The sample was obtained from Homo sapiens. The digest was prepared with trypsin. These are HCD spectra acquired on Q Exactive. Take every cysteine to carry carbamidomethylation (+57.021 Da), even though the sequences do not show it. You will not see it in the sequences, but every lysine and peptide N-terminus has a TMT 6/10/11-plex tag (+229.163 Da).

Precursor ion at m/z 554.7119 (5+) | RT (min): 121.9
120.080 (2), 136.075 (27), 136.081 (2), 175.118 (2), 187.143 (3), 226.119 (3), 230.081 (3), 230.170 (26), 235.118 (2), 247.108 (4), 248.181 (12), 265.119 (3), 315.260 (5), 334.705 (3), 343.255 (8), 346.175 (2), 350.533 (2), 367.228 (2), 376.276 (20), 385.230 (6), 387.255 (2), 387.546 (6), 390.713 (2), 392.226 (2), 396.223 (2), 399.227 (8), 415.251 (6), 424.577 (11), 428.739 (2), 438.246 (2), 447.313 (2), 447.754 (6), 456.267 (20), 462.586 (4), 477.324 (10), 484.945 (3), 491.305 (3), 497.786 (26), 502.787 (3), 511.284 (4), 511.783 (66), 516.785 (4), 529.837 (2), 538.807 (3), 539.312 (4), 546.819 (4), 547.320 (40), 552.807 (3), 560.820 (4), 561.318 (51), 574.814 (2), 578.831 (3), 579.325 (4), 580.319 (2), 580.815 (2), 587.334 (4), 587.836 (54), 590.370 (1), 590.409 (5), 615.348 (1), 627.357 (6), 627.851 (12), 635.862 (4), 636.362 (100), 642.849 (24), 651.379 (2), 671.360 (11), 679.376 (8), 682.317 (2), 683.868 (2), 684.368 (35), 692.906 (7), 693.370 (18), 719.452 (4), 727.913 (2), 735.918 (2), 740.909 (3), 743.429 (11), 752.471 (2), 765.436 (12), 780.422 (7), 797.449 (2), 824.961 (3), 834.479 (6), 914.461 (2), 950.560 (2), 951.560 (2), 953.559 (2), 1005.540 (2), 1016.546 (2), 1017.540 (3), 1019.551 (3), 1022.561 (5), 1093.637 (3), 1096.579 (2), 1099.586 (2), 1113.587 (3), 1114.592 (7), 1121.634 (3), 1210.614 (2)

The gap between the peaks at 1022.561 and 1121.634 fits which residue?
Here the gap is 99.073, a match for valine (V) with its residue mass of 99.068.

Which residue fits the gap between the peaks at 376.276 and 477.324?
The separation is 101.048, consistent with threonine (T) at residue mass 101.048.

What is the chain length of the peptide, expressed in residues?
It contains 20 residues.

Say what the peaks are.
376.276 y1 +K, 477.324 y2 +T, 590.409 y3 +L, 719.452 y4 +E, 834.479 y5 +D, 539.312 y7++ +SR, 587.836 y8++ +P, 392.226 y8+++, 636.362 y9++ +P, 424.577 y9+++, 692.906 y10++ +L, 743.429 y11++ +T, 824.961 y12++ +Y, 415.251 b2 +GQ, 334.705 b4++ +PR, 797.449 b5 +E, 399.227 b5++, 447.754 b6++ +P, 1022.561 b7 +Q, 511.783 b7++, 1121.634 b8 +V, 561.318 b8++, 642.849 b9++ +Y, 693.370 b10++ +T, 684.368 b16+++, 578.831 y8-H2O++, 579.325 y8-NH3++, 627.357 y9-H2O++, 627.851 y9-NH3++, 651.379 b4-NH3, 780.422 b5-NH3, 390.713 b5-NH3++, 1005.540 b7-NH3, 552.807 b8-NH3++, 740.909 b11-H2O++, 1017.540 b16-NH3++, 387.255 a2, 1093.637 a8, 226.119 int QP, 247.108 int YT-H2O, 265.119 int YT, 438.246 int PPSR, 682.317 int PPSRDE, 136.075 immonium Y, 230.170 whole tag

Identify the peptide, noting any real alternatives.
1. GQPREPQVYTLPPSRDELTK (prob. 99%)